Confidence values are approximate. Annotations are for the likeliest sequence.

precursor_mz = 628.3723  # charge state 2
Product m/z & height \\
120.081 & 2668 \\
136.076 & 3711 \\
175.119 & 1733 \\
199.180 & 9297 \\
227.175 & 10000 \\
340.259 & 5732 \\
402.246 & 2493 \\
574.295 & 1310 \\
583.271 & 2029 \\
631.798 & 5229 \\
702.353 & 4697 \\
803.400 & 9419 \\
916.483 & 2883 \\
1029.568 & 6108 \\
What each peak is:
175.119  y1+
402.246  y4+
574.295  y6+
702.353  y8+
803.400  y9+
916.483  y10+
1029.568  y11+
227.175  b2+
340.259  b3+
199.180  a2+
Interpretation: IILITGAGDGIGR (very strong, 99%)
Elemental formula: C55H98N16O17
Mass error: +0.4 ppm
Observed mass: 1254.730 Da
Order taken from the database: G6-A7, G8-D9, G10-G12

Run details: Sample conditions: material: biological traces on historical clothing; extract: SDS-PAGE single band, trypsin digest. enzyme=trypsin. MS instrument: Orbitrap Astral.